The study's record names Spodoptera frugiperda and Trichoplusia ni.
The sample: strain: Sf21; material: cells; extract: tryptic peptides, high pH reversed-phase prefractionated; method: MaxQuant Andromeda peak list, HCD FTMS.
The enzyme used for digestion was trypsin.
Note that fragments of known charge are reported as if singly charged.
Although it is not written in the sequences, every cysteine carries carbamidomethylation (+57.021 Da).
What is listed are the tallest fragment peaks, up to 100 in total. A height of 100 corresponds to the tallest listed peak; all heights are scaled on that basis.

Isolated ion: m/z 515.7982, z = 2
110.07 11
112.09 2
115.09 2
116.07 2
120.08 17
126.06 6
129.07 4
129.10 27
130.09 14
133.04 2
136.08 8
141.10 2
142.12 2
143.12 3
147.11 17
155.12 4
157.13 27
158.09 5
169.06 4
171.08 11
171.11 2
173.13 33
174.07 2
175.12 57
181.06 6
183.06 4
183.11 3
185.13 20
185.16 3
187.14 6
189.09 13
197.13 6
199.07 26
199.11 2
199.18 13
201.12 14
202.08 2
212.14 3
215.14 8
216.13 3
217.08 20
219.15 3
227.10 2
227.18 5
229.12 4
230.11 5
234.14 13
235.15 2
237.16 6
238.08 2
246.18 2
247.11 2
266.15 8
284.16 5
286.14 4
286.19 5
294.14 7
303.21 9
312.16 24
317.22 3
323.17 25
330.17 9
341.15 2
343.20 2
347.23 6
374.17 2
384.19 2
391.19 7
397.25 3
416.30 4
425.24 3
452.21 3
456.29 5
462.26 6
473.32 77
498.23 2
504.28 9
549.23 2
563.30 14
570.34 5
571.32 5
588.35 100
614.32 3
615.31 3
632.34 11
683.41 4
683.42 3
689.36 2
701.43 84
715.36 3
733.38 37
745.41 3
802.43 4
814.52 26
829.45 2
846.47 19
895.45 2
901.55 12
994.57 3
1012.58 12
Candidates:
  ESLLDGIKR - confident
Calculated mass: 1029.5819 Da | Precursor mass error: -0.0 ppm | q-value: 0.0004 | Precursor neutral mass: 1029.582 Da | Order taken from the database: none
Fragment annotation: 175.12 = y1 +R; 303.21 = y2 +K; 416.30 = y3 +I; 473.32 = y4 +G; 237.16 = y4^2+; 588.35 = y5 +D; 701.43 = y6 +L; 814.52 = y7 +L; 901.55 = y8 +S; 217.08 = b2 +ES; 330.17 = b3 +L; 158.09 = y1-NH3; 286.19 = y2-NH3; 456.29 = y4-NH3; 570.34 = y5-H2O; 571.32 = y5-NH3; 683.42 = y6-H2O; 199.07 = b2-H2O; 312.16 = b3-H2O; 425.24 = b4-H2O; 189.09 = a2; 143.12 = internal-GI-CO; 171.11 = internal-GI; 173.13 = internal-SL-CO; 183.11 = internal-SL-H2O; 199.18 = internal-LL-CO; 201.12 = internal-SL; 227.18 = internal-LL; 229.12 = internal-LD; 112.09 = imm R-NH3